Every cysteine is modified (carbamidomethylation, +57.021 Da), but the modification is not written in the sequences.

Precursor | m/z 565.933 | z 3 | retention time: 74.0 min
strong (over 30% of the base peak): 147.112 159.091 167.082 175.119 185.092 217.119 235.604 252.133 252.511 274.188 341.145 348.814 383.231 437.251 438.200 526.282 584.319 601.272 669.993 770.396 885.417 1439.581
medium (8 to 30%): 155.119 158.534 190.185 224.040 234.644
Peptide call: EMPPQDIDWFYVR
Estimated probability: 0.99
Formula: C79H110N18O22S; Bonds covered: 6 of 12; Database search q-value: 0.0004; Source protein: 40S ribosomal protein S19 (MMYC01_208147, A0A175VTZ4); Residues whose order the peaks leave open: E1-I7
Fragment ions: immonium W = 159.09, y1 = 175.12, y2 = 274.19, internal PQD = 341.15, y3 = 437.25, internal PPQD = 438.20, y4 = 584.32, y5 = 770.40, y6 = 885.42

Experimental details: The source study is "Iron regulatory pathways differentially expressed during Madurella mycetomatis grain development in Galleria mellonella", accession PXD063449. Sample organism: Madurella mycetomatis. Sample conditions: strain: MM55; material: mycelia; treatment: iron limitation; time: 7 days; medium: iron-deplete yeast nitrogen base with glucose and glutamine, pH 6.5; extract: SDS lysate, FASP tryptic digest. The proteins had been digested by trypsin. Spectra were recorded on Q Exactive using HCD fragmentation.